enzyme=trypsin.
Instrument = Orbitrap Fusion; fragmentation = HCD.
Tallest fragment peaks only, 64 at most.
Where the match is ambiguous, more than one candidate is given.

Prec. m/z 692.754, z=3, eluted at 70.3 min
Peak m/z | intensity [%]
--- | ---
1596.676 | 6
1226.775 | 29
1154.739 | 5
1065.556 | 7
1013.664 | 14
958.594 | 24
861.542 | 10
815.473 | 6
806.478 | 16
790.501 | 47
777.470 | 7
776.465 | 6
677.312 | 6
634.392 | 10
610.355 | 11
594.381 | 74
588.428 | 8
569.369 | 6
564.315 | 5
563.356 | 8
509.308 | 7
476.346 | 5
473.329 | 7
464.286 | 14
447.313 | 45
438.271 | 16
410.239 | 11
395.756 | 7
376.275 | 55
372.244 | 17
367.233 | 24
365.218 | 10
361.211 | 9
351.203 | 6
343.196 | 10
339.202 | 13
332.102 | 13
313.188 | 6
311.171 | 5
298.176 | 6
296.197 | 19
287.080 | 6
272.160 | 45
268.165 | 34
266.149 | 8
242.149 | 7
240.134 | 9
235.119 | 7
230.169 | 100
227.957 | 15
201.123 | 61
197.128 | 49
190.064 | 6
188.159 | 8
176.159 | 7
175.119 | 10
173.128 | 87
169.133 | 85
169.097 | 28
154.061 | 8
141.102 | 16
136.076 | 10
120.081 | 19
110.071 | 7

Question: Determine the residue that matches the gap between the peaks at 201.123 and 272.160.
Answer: Measured gap 71.037 versus residue mass 71.037: a match to alanine (A).

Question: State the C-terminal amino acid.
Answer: The residue is lysine (K).

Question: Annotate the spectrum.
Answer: 230.169 tag ion, 173.128 a2, 169.133 PV-CO internal, 594.381 y3, 201.123 b2, 376.275 y1, 197.128 PV internal, 790.501 y5, 272.160 b3, 447.313 y2, 268.165 APV internal, 169.097 AP internal, 367.233 VAPV internal, 958.594 y7, 296.197 PVV internal, 120.081 imm F, 438.271 PVVAA internal, 806.478 b9, 141.102 AP-CO internal, 464.286 PVAPV internal, 339.202 VAAP internal, 610.355 b7, 365.218 PVAP internal, 343.196 b4, 861.542 y6, 240.134 AAP internal, 563.356 PVAPVV internal, 266.149 PAP internal, 242.149 VAA internal, 395.756 y5++, 509.308 PVVAAA internal, 313.188 VAAA internal, 311.171 AAAP internal

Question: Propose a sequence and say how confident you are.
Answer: TVAAPVAPVVAAAPAPVFAK(tmt)
Reliability: high

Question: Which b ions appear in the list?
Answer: b2, b3, b4, b7 and b9.

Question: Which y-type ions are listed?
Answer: y1, y2, y3, y5, y6 and y7.

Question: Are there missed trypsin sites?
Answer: No missed cleavages.